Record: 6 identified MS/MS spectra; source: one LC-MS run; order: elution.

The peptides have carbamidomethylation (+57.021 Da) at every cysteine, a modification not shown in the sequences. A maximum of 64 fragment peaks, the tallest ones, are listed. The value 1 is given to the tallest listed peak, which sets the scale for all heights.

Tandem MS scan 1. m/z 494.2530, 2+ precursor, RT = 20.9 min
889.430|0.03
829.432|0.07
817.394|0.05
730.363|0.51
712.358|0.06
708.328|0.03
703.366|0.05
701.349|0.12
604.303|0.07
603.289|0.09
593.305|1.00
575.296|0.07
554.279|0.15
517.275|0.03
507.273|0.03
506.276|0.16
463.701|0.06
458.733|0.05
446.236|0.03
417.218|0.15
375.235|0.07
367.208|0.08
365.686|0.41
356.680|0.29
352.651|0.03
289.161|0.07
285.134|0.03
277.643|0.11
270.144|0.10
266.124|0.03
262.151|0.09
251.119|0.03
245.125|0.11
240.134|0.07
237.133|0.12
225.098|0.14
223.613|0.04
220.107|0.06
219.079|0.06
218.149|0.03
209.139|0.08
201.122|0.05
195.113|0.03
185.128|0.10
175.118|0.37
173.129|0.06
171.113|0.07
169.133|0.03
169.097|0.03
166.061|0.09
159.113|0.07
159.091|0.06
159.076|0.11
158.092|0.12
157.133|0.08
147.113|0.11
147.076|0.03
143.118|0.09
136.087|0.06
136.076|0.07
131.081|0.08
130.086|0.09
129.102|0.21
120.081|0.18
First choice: ASVHSMISR - 99%
Residues the ladder does not order: none
Peak labels:
889.430|0.03 = n/a
829.432|0.07 = y7
817.394|0.05 = n/a
730.363|0.51 = y6
712.358|0.06 = y6-H2O
708.328|0.03 = n/a
703.366|0.05 = n/a
701.349|0.12 = n/a
604.303|0.07 = n/a
603.289|0.09 = n/a
593.305|1.00 = y5
575.296|0.07 = y5-H2O
554.279|0.15 = n/a
517.275|0.03 = n/a
507.273|0.03 = n/a
506.276|0.16 = y4
463.701|0.06 = n/a
458.733|0.05 = y8++
446.236|0.03 = n/a
417.218|0.15 = n/a
375.235|0.07 = y3
367.208|0.08 = n/a
365.686|0.41 = y6++
356.680|0.29 = y6-H2O++
352.651|0.03 = n/a
289.161|0.07 = n/a
285.134|0.03 = n/a
277.643|0.11 = n/a
270.144|0.10 = n/a
266.124|0.03 = n/a
262.151|0.09 = y2
251.119|0.03 = n/a
245.125|0.11 = y2-NH3
240.134|0.07 = b3-H2O
237.133|0.12 = VH internal
225.098|0.14 = HS internal
223.613|0.04 = n/a
220.107|0.06 = n/a
219.079|0.06 = SM internal
218.149|0.03 = n/a
209.139|0.08 = VH-CO internal
201.122|0.05 = IS internal
195.113|0.03 = n/a
185.128|0.10 = n/a
175.118|0.37 = y1
173.129|0.06 = IS-CO internal
171.113|0.07 = n/a
169.133|0.03 = n/a
169.097|0.03 = n/a
166.061|0.09 = n/a
159.113|0.07 = n/a
159.091|0.06 = n/a
159.076|0.11 = b2
158.092|0.12 = y1-NH3
157.133|0.08 = n/a
147.113|0.11 = n/a
147.076|0.03 = n/a
143.118|0.09 = n/a
136.087|0.06 = n/a
136.076|0.07 = n/a
131.081|0.08 = a2
130.086|0.09 = n/a
129.102|0.21 = n/a
120.081|0.18 = n/a
Likely also present: SSLFHQGGR/2 at m/z 494.75, with 289.161: y3 | 417.218: y4 | 554.279: y5 | 701.349: y6

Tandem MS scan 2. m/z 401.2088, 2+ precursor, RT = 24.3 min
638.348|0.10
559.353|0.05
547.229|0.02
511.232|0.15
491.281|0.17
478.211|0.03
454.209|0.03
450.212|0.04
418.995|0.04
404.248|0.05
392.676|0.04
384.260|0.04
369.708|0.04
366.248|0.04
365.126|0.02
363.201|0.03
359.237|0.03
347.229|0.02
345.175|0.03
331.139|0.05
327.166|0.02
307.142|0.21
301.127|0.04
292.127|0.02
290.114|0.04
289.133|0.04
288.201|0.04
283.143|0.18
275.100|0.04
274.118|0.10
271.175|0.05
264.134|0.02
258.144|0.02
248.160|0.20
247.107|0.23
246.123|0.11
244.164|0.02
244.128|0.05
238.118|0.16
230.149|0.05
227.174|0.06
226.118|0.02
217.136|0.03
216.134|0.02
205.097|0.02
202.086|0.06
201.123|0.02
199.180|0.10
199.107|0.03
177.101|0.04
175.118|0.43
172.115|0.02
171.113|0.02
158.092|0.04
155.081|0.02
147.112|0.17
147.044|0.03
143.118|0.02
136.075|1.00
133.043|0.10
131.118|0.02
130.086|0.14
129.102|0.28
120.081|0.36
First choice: YFSGVTK - 99%
Residues the ladder does not order: none
Peak labels:
638.348|0.10 = y6
559.353|0.05 = n/a
547.229|0.02 = n/a
511.232|0.15 = n/a
491.281|0.17 = y5
478.211|0.03 = n/a
454.209|0.03 = n/a
450.212|0.04 = n/a
418.995|0.04 = n/a
404.248|0.05 = y4
392.676|0.04 = n/a
384.260|0.04 = n/a
369.708|0.04 = n/a
366.248|0.04 = n/a
365.126|0.02 = n/a
363.201|0.03 = n/a
359.237|0.03 = n/a
347.229|0.02 = y3
345.175|0.03 = SGVT internal
331.139|0.05 = n/a
327.166|0.02 = n/a
307.142|0.21 = n/a
301.127|0.04 = n/a
292.127|0.02 = FSG internal
290.114|0.04 = n/a
289.133|0.04 = n/a
288.201|0.04 = n/a
283.143|0.18 = a2
275.100|0.04 = n/a
274.118|0.10 = FSG-H2O internal
271.175|0.05 = n/a
264.134|0.02 = n/a
258.144|0.02 = GVT internal
248.160|0.20 = y2
247.107|0.23 = n/a
246.123|0.11 = n/a
244.164|0.02 = n/a
244.128|0.05 = SGV internal
238.118|0.16 = n/a
230.149|0.05 = y2-H2O
227.174|0.06 = n/a
226.118|0.02 = SGV-H2O internal
217.136|0.03 = n/a
216.134|0.02 = n/a
205.097|0.02 = n/a
202.086|0.06 = n/a
201.123|0.02 = VT internal
199.180|0.10 = n/a
199.107|0.03 = n/a
177.101|0.04 = n/a
175.118|0.43 = n/a
172.115|0.02 = n/a
171.113|0.02 = n/a
158.092|0.04 = n/a
155.081|0.02 = n/a
147.112|0.17 = y1
147.044|0.03 = n/a
143.118|0.02 = n/a
136.075|1.00 = imm(Y)
133.043|0.10 = n/a
131.118|0.02 = n/a
130.086|0.14 = y1-NH3
129.102|0.28 = y1-H2O
120.081|0.36 = imm(F)

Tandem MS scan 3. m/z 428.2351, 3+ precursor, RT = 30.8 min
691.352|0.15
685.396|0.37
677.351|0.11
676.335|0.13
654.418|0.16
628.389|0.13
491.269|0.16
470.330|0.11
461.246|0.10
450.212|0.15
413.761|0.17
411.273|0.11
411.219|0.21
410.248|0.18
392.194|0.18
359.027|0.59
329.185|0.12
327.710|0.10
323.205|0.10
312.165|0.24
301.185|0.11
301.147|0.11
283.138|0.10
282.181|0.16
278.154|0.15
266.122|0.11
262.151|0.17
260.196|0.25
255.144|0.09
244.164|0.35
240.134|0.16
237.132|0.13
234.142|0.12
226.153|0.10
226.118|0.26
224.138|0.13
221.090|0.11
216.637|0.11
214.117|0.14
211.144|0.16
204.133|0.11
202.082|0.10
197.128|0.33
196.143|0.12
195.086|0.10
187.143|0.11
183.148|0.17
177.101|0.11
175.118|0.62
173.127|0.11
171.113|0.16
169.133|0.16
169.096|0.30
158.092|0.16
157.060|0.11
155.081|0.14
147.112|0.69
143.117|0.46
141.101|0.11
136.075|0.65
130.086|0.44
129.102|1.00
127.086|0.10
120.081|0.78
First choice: QLVHQSVVNMK - 90%
Residues the ladder does not order: Q1-V7
Peak labels:
691.352|0.15 = n/a
685.396|0.37 = n/a
677.351|0.11 = n/a
676.335|0.13 = b6-NH3
654.418|0.16 = n/a
628.389|0.13 = n/a
491.269|0.16 = y4
470.330|0.11 = n/a
461.246|0.10 = b4-NH3
450.212|0.15 = n/a
413.761|0.17 = n/a
411.273|0.11 = n/a
411.219|0.21 = n/a
410.248|0.18 = n/a
392.194|0.18 = y3
359.027|0.59 = n/a
329.185|0.12 = n/a
327.710|0.10 = n/a
323.205|0.10 = b3-H2O
312.165|0.24 = n/a
301.185|0.11 = n/a
301.147|0.11 = n/a
283.138|0.10 = n/a
282.181|0.16 = n/a
278.154|0.15 = y2
266.122|0.11 = n/a
262.151|0.17 = n/a
260.196|0.25 = n/a
255.144|0.09 = n/a
244.164|0.35 = n/a
240.134|0.16 = n/a
237.132|0.13 = n/a
234.142|0.12 = n/a
226.153|0.10 = n/a
226.118|0.26 = n/a
224.138|0.13 = b2-H2O
221.090|0.11 = n/a
216.637|0.11 = n/a
214.117|0.14 = n/a
211.144|0.16 = n/a
204.133|0.11 = n/a
202.082|0.10 = n/a
197.128|0.33 = n/a
196.143|0.12 = n/a
195.086|0.10 = n/a
187.143|0.11 = n/a
183.148|0.17 = n/a
177.101|0.11 = n/a
175.118|0.62 = n/a
173.127|0.11 = n/a
171.113|0.16 = n/a
169.133|0.16 = n/a
169.096|0.30 = n/a
158.092|0.16 = n/a
157.060|0.11 = n/a
155.081|0.14 = n/a
147.112|0.69 = y1
143.117|0.46 = n/a
141.101|0.11 = n/a
136.075|0.65 = n/a
130.086|0.44 = y1-NH3
129.102|1.00 = y1-H2O
127.086|0.10 = n/a
120.081|0.78 = n/a

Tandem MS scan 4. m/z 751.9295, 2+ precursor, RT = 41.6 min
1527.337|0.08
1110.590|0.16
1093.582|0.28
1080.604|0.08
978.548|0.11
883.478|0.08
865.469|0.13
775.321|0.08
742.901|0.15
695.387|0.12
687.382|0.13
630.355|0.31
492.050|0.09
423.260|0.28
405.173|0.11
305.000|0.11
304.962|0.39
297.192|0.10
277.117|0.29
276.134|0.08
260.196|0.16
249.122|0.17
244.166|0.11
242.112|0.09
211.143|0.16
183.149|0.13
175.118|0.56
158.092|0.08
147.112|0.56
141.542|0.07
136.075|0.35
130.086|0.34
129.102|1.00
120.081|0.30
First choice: LPAKDIQTNVYIK - 99%
Residues the ladder does not order: A3-K4, Q7-V10
Peak labels:
1527.337|0.08 = n/a
1110.590|0.16 = n/a
1093.582|0.28 = y9
1080.604|0.08 = b10
978.548|0.11 = y8
883.478|0.08 = n/a
865.469|0.13 = y7
775.321|0.08 = n/a
742.901|0.15 = n/a
695.387|0.12 = y12++
687.382|0.13 = n/a
630.355|0.31 = n/a
492.050|0.09 = n/a
423.260|0.28 = y3
405.173|0.11 = n/a
305.000|0.11 = n/a
304.962|0.39 = n/a
297.192|0.10 = PAK internal
277.117|0.29 = n/a
276.134|0.08 = n/a
260.196|0.16 = y2
249.122|0.17 = n/a
244.166|0.11 = n/a
242.112|0.09 = n/a
211.143|0.16 = b2
183.149|0.13 = a2
175.118|0.56 = n/a
158.092|0.08 = n/a
147.112|0.56 = y1
141.542|0.07 = n/a
136.075|0.35 = imm(Y)
130.086|0.34 = y1-NH3
129.102|1.00 = y1-H2O
120.081|0.30 = n/a

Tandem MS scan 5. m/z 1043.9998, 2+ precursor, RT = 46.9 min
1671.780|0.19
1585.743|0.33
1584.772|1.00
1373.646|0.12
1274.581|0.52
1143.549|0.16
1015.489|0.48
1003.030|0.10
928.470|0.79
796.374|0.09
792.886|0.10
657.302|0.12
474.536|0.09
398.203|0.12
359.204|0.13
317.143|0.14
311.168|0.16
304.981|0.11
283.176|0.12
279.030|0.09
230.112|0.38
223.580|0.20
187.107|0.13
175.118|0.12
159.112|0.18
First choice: SVTQSPGGVMQSPGGVMQSPR - 99%
Residues the ladder does not order: S1-V2, T3-Q4, P6-G8, P13-Q18, S19-P20
Peak labels:
1671.780|0.19 = y17
1585.743|0.33 = n/a
1584.772|1.00 = y16
1373.646|0.12 = y13
1274.581|0.52 = y12
1143.549|0.16 = y11
1015.489|0.48 = y10
1003.030|0.10 = n/a
928.470|0.79 = y9
796.374|0.09 = b9-NH3
792.886|0.10 = y16++
657.302|0.12 = n/a
474.536|0.09 = n/a
398.203|0.12 = b4-H2O
359.204|0.13 = y3
317.143|0.14 = TQS internal
311.168|0.16 = PGGV internal
304.981|0.11 = n/a
283.176|0.12 = n/a
279.030|0.09 = n/a
230.112|0.38 = TQ internal
223.580|0.20 = n/a
187.107|0.13 = b2
175.118|0.12 = y1
159.112|0.18 = a2

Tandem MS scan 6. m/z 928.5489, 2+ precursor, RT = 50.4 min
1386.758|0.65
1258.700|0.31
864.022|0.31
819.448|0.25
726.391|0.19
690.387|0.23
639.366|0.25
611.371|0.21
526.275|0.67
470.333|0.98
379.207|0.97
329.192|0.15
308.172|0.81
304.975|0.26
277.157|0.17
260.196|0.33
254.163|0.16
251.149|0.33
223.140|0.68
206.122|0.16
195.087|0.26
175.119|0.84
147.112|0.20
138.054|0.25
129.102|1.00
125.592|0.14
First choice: EPRPPLEPQTIKPILK - 90%
Residues the ladder does not order: P2-L6, P8-I11, P13-I14
Peak labels:
1386.758|0.65 = b12
1258.700|0.31 = b11
864.022|0.31 = y15++
819.448|0.25 = b7
726.391|0.19 = n/a
690.387|0.23 = b6
639.366|0.25 = n/a
611.371|0.21 = n/a
526.275|0.67 = n/a
470.333|0.98 = y4
379.207|0.97 = n/a
329.192|0.15 = n/a
308.172|0.81 = n/a
304.975|0.26 = n/a
277.157|0.17 = n/a
260.196|0.33 = y2
254.163|0.16 = n/a
251.149|0.33 = n/a
223.140|0.68 = n/a
206.122|0.16 = n/a
195.087|0.26 = n/a
175.119|0.84 = n/a
147.112|0.20 = y1
138.054|0.25 = n/a
129.102|1.00 = y1-H2O
125.592|0.14 = n/a

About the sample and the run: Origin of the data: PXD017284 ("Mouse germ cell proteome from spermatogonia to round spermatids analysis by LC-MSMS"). Organism(s): Mus musculus. Sample details: material: male germ cells; fraction: fraction 4. Digestion was done with trypsin. Instrument = Q Exactive HF; fragmentation = HCD.